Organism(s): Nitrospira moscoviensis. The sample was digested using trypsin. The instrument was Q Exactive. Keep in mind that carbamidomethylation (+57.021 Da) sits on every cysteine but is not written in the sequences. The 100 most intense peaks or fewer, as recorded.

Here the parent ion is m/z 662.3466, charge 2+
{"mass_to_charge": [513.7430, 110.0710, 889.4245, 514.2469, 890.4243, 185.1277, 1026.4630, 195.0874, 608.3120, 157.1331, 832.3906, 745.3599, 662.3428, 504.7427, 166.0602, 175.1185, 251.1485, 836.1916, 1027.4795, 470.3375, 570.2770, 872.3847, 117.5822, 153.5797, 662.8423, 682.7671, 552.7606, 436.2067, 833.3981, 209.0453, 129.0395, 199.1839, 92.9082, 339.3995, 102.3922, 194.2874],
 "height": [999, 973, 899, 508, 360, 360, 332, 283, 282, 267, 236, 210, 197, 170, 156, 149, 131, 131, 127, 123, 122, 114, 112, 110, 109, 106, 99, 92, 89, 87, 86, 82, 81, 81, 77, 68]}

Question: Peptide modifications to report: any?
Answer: Nope.

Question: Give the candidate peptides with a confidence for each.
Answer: ALIHGSHSGFAAR, probability 99%

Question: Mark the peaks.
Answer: H immonium at 110.0710, a2 at 157.1331, y1 at 175.1185, b2 at 185.1277, internal-HG at 195.0874, internal-IH at 251.1485, y9-H2O^2 at 436.2067, y10-H2O^2 at 504.7427, y10^2 at 513.7430, y10^2 M+1 at 514.2469, y11^2 at 570.2770, y6 at 608.3120, prec^2 at 662.3428, prec^2 M+1 at 662.8423, y7 at 745.3599, y8 at 832.3906, y8 M+1 at 833.3981, y9-NH3 at 872.3847, y9 at 889.4245, y9 M+1 at 890.4243